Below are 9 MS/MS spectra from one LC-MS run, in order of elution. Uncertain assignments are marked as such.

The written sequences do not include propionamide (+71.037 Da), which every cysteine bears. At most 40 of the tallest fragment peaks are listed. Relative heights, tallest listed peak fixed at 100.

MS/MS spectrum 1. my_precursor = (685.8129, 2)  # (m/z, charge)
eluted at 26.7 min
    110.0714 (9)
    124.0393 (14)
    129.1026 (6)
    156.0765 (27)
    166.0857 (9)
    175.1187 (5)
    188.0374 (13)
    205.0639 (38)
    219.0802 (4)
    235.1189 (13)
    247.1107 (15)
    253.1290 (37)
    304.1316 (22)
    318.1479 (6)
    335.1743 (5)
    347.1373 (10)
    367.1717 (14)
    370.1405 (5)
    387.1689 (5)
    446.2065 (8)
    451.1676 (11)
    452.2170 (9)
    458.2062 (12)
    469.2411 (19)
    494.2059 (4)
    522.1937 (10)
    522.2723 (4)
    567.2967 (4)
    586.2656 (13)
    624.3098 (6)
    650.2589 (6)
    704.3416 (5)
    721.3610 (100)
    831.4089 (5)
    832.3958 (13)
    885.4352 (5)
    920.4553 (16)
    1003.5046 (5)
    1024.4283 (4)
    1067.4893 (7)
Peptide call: GM[+15.9949]VMSQPGSINPH
Probability correct: 0.99
Calculated mass: 1369.6119 Da; Share of listed intensity explained: 74%; Backbone bonds with an ion: 7 of 12; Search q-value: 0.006
Ions assigned: 721.3610 [y7]; 205.0639 [b2]; 253.1290 [y2]; 156.0765 [y1]; 304.1316 [b3]; 469.2411 [internal PGSIN]; 247.1107 [internal M[+15.9949]V]; 367.1717 [y3]; 586.2656 [b6-CH4SO]; 235.1189 [y2-H2O]; 832.3958 [y8-NH3]; 458.2062 [b5-CH4SO]; 347.1373 [internal MSQ]; 110.0714 [Imm-H]; 446.2065 [internal VMSQ]; 1067.4893 [y10]; 650.2589 [b6]; 318.1479 [internal VMS]; 624.3098 [y6]; 704.3416 [y7-NH3]; 831.4089 [y8-H2O]; 219.0802 [internal MS]

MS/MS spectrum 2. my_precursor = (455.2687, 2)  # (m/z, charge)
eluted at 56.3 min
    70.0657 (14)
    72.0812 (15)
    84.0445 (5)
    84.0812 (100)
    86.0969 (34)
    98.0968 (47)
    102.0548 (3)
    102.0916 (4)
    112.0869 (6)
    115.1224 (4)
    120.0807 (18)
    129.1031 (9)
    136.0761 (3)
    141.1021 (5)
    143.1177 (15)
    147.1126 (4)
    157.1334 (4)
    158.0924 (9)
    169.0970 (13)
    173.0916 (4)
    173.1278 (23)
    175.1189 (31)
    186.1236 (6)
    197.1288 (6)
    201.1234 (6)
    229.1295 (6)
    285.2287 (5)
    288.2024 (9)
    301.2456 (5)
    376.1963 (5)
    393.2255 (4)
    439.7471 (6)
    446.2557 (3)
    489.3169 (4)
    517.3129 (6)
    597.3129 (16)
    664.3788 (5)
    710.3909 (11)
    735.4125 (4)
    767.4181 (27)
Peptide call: K[+14.0157]GLGFFAR
Probability correct: 0.90
Calculated mass: 908.5232 Da; Share of listed intensity explained: 39%; Backbone bonds with an ion: 6 of 7; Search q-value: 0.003
Ions assigned: 86.0969 [Imm-L/I]; 175.1189 [y1]; 767.4181 [y7]; 120.0807 [Imm-F]; 597.3129 [y5]; 710.3909 [y6]; 158.0924 [y1-NH3]; 229.1295 [y2-NH3]; 112.0869 [Imm-R-NH3]; 517.3129 [b5]; 376.1963 [y3-NH3]; 285.2287 [a3]; 664.3788 [b6]; 393.2255 [y3]; 115.1224 [a1]; 489.3169 [a5]; 735.4125 [b7]; 446.2557 [parent-H2O++]

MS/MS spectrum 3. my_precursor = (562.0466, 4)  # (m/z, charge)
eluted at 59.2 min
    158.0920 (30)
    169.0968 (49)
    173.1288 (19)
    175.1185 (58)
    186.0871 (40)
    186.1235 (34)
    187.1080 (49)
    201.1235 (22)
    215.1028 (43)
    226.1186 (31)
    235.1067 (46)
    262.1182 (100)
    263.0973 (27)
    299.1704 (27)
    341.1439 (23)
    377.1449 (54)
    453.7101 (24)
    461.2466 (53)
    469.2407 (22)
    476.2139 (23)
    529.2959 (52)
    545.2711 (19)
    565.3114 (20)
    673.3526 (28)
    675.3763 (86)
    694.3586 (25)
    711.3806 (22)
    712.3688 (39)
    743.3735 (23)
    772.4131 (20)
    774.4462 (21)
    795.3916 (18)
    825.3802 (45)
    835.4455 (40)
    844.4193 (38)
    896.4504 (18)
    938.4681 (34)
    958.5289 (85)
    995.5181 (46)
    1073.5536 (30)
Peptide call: VDFNVPQDKKDPSVITNTAR with an M+1 precursor
Probability correct: 0.90
Calculated mass: 2243.1546 Da; Share of listed intensity explained: 43%; Backbone bonds with an ion: 9 of 19; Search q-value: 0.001
Ions assigned: 675.3763 [y6]; 958.5289 [y9]; 175.1185 [y1]; 377.1449 [internal DFN]; 461.2466 [y4]; 187.1080 [a2]; 215.1028 [b2]; 835.4455 [y15++]; 158.0920 [y1-NH3]; 1073.5536 [y10]; 476.2139 [b4]; 341.1439 [internal PQD]; 469.2407 [internal PQDK]; 774.4462 [y7]; 545.2711 [y5-NH3]

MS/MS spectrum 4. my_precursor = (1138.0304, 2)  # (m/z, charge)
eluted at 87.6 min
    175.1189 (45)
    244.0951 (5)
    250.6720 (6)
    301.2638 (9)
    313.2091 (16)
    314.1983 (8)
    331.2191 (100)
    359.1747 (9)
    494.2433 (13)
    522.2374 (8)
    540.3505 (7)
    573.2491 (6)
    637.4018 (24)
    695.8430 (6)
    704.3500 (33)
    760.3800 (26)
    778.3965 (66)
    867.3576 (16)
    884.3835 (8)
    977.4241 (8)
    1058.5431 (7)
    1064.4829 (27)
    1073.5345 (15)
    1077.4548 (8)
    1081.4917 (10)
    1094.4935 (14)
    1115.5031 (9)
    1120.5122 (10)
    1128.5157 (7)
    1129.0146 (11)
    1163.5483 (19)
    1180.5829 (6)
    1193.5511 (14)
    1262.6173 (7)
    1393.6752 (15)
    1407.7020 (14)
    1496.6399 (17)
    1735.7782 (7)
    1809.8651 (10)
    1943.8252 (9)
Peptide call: GIMGYTEDQVVSTDFQGDRR with an M+1 precursor
Probability correct: 0.90
Calculated mass: 2273.0383 Da; Share of listed intensity explained: 80%; Backbone bonds with an ion: 8 of 19; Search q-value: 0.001
Ions assigned: 331.2191 [y2]; 778.3965 [y6]; 175.1189 [y1]; 704.3500 [y12++]; 1064.4829 [y9-NH3]; 760.3800 [y6-H2O]; 1163.5483 [y10-NH3]; 1496.6399 [b14]; 867.3576 [b8]; 313.2091 [y2-H2O]; 1094.4935 [b10]; 1407.7020 [y12]; 1193.5511 [b11]; 494.2433 [a5]; 1129.0146 [parent-NH3++]; 1081.4917 [y9]; 359.1747 [b4]; 1943.8252 [b18]; 314.1983 [y2-NH3]; 522.2374 [b5]; 1077.4548 [b10-NH3]; 1128.5157 [parent-H2O++]; 1262.6173 [y11-NH3]; 1735.7782 [y15-NH3]; 1180.5829 [y10]; 695.8430 [y12-NH3++]; 244.0951 [internal DQ]

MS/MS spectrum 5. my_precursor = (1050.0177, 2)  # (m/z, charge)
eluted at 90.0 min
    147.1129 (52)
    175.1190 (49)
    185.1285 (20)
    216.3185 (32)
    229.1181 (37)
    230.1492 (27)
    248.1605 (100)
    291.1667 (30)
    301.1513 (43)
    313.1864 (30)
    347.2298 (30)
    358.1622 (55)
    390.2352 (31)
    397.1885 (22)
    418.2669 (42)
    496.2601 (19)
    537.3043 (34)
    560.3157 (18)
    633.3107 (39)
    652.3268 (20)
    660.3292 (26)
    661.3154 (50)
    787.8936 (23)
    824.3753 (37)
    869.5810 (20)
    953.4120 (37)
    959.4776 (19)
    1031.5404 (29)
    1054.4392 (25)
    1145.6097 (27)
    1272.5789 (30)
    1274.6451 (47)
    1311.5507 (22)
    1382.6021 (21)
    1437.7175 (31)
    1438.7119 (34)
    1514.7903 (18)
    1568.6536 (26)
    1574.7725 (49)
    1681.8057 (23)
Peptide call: GYGFVHYETQEAANLAVTK with an M+1 precursor
Probability correct: 0.99
Calculated mass: 2097.0167 Da; Share of listed intensity explained: 52%; Backbone bonds with an ion: 10 of 18; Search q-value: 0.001
Ions assigned: 248.1605 [y2]; 147.1129 [y1]; 661.3154 [b6]; 1574.7725 [y14]; 1274.6451 [y12]; 418.2669 [y4]; 633.3107 [a6]; 953.4120 [b8]; 824.3753 [b7]; 1438.7119 [y13 isotope]; 1437.7175 [y13]; 347.2298 [y3]; 1145.6097 [y11]; 230.1492 [y2-H2O]; 787.8936 [y14++]; 1311.5507 [b11]; 1382.6021 [b12]; 185.1285 [internal LA]

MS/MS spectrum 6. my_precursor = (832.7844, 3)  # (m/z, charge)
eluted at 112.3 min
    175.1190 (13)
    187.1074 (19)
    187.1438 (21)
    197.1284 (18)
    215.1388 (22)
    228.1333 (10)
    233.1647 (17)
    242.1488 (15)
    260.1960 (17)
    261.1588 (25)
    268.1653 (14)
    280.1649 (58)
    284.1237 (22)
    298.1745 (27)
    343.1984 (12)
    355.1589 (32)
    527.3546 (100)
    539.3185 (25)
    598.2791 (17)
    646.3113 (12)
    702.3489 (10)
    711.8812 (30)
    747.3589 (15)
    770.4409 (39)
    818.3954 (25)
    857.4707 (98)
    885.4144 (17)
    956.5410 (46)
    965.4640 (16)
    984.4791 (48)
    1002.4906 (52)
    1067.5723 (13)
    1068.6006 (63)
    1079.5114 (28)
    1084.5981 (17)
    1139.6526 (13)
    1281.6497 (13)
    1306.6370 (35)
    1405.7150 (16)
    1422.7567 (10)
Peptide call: IAAGE[+14.0157]MLGGSTPVTLQVSGADPAVLK
Probability correct: 0.30
Ions assigned: 527.3546 [y5]; 857.4707 [y9]; 280.1649 [internal TPV-H2O]; 1002.4906 [b11]; 984.4791 [b11-H2O]; 956.5410 [y10]; 770.4409 [y8]; 355.1589 [internal ADPA]; 298.1745 [internal TPV]; 539.3185 [internal PVTLQ]; 215.1388 [internal TL]; 284.1237 [internal ADP]; 187.1438 [internal TL-CO]; 187.1074 [internal VS]; 197.1284 [internal PV]; 1084.5981 [y11]; 260.1960 [y2]; 242.1488 [internal LQ]; 268.1653 [internal PAV]; 1067.5723 [y11-NH3]; 1281.6497 [b14-H2O]; 343.1984 [internal TLQ]; 228.1333 [internal QV]

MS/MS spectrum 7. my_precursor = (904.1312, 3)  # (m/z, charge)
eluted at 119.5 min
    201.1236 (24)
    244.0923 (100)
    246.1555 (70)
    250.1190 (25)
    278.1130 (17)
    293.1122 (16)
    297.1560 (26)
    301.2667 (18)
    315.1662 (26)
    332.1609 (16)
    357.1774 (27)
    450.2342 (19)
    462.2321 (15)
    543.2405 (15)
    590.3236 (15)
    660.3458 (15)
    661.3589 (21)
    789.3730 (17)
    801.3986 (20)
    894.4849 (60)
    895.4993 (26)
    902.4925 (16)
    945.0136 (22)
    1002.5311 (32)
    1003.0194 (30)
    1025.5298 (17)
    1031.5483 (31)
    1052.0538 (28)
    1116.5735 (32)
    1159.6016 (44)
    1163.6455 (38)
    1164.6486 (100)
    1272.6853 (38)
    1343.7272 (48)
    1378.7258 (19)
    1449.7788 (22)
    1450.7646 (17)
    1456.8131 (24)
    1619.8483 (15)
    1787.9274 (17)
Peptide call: LSNYEVDTPAYLALQEQIAKTDAR with an M+1 precursor
Probability correct: 0.99
Calculated mass: 2708.3657 Da; Share of listed intensity explained: 56%; Backbone bonds with an ion: 18 of 23; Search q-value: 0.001
Ions assigned: 246.1555 [y2]; 894.4849 [y16++]; 1343.7272 [y12]; 1159.6016 [y10]; 1272.6853 [y11]; 1116.5735 [y20++]; 1002.5311 [y18++]; 1031.5483 [y9]; 1052.0538 [y19++]; 315.1662 [b3]; 297.1560 [b3-H2O]; 250.1190 [internal NY-CO]; 201.1236 [b2]; 1456.8131 [y13]; 945.0136 [y17++]; 661.3589 [y6]; 278.1130 [internal NY]; 293.1122 [internal YE]; 332.1609 [internal PAY]; 902.4925 [y8]; 1619.8483 [y14]; 462.2321 [y4]; 590.3236 [y5]

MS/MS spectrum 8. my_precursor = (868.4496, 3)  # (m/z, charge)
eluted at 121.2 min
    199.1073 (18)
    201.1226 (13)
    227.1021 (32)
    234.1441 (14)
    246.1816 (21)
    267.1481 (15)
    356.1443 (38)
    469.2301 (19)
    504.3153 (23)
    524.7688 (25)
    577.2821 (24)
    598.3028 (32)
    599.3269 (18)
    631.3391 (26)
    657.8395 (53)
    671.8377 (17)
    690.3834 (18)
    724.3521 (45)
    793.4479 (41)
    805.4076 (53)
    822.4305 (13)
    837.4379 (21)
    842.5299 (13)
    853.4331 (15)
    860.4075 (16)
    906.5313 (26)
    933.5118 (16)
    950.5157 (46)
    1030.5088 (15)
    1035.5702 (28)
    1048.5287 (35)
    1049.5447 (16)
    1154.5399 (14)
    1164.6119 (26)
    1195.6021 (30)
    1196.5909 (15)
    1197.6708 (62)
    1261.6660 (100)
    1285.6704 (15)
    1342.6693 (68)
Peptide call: unassigned

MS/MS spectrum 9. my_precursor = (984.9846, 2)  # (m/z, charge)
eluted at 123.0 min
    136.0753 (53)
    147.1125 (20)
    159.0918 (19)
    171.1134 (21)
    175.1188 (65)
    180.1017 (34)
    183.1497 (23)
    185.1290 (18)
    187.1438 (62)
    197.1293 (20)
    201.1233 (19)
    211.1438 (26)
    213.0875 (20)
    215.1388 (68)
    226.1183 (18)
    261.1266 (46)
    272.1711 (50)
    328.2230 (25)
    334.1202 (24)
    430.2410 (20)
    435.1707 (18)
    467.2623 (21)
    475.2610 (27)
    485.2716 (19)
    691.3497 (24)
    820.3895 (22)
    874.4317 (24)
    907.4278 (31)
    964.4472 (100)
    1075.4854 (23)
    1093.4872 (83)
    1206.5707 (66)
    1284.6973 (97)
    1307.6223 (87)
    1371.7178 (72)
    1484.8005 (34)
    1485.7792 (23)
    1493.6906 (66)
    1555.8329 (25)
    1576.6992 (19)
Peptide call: TIIM[+15.9949]WTLEGSENFGTPR with an M+1 precursor
Probability correct: 0.99
Calculated mass: 1966.9459 Da; Share of listed intensity explained: 62%; Backbone bonds with an ion: 13 of 16; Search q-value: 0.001
Ions assigned: 964.4472 [y9]; 1307.6223 [y12]; 1093.4872 [y10]; 215.1388 [b2]; 1206.5707 [y11]; 1493.6906 [y13]; 175.1188 [y1]; 187.1438 [a2]; 272.1711 [y2]; 261.1266 [internal IM[+15.9949]]; 907.4278 [y8]; 475.2610 [b4]; 328.2230 [b3]; 334.1202 [internal M[+15.9949]W]; 691.3497 [y6]; 1075.4854 [y10-H2O]; 820.3895 [y7]; 197.1293 [b2-H2O]; 430.2410 [y4]; 159.0918 [Imm-W]; 435.1707 [internal M[+15.9949]WT]

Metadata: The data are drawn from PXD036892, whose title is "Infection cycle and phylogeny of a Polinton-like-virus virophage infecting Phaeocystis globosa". Sample conditions: method: Q Exactive HF. Proteolysis: trypsin. Fragmentation used: HCD.